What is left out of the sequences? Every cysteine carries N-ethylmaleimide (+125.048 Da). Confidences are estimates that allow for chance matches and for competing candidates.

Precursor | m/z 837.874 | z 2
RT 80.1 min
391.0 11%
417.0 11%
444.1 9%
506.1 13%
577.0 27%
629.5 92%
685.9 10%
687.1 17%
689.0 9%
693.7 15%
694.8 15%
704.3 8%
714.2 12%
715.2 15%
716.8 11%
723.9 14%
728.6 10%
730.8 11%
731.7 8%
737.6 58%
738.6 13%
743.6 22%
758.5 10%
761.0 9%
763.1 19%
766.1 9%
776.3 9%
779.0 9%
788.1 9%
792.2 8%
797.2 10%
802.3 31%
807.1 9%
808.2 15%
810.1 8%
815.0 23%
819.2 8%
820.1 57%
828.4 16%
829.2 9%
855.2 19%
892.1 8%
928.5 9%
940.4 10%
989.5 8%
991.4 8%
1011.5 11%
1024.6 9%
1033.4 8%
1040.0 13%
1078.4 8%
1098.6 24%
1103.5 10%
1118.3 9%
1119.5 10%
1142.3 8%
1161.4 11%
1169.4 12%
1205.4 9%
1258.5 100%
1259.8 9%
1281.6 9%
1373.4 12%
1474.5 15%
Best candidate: SITDPCLGWADSER (prob. 99%)
Mods: only the fixed ones | Calculated monoisotopic mass: 1673.7355 Da | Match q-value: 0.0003 | Measured neutral mass: 1673.733 Da
Fragment assignments: y3 391.0, b4 417.0, y4 506.1, y5 577.0, y10^2+ 629.5, y11^2+ 687.1, a6 714.2, y12^2+ 737.6, y6 763.1, y7 820.1, b7 855.2, y9 1161.4, b10 1169.4, y10 1258.5, y11 1373.4, y12 1474.5

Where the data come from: Digest: trypsin. Spectra from Orbitrap Fusion Lumos, fragmentation method CID. MS2 resolution: low (0.5 m/z tolerance).